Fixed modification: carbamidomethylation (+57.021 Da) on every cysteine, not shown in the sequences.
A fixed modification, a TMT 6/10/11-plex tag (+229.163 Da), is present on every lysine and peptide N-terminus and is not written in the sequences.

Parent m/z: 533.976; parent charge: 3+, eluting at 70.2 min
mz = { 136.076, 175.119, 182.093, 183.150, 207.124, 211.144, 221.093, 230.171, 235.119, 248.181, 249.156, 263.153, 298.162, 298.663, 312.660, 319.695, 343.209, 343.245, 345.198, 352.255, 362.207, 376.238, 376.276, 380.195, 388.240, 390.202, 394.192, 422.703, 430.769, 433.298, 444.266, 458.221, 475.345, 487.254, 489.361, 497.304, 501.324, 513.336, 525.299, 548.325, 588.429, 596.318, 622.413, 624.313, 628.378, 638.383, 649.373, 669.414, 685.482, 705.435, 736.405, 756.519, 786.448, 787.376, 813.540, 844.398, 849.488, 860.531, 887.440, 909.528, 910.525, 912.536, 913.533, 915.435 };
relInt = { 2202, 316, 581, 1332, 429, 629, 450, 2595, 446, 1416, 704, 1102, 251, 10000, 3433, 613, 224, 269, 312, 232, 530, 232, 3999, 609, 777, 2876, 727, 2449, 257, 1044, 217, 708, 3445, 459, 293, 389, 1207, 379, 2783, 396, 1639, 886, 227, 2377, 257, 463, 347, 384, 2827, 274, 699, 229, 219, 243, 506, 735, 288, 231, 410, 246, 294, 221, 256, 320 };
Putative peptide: CPHYGAPLVK
Confidence in the match: high
Share of listed intensity explained: 56%; Bonds covered: 9 of 9; From protein: Apoptosis-inducing factor 3 (Aifm3, Q3TY86); Taxon: Mus musculus; Neutral mass: 1598.906 Da; Order not fixed by the main ion series: none
Identified fragments: y1 (376.276) | y2 (475.345) | b3^2 (312.660) | b1 (390.202) | y4 (685.482) | intact tag (230.171) | b5^2 (422.703) | b3 (624.313) | imm Y (136.076) | y3 (588.429) | internal-PL-CO (183.150) | a3 (596.318) | b5 (844.398) | b4^2 (394.192) | b6^2 (458.221) | internal-PL (211.144) | a1 (362.207) | y6 (813.540) | b2 (487.254) | internal-YG (221.093) | internal-PH (235.119) | internal-PH-CO (207.124) | a6 (887.440) | b6 (915.435) | y4^2 (343.245) | b4 (787.376) | y5 (756.519)

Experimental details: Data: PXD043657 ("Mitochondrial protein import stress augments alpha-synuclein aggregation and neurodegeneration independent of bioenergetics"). Taxonomy: Mus musculus. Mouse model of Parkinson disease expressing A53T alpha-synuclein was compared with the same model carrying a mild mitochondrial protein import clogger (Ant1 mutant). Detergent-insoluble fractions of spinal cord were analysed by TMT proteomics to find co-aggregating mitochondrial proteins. Digestion enzyme: trypsin. For these measurements the instrument was Orbitrap Fusion Lumos.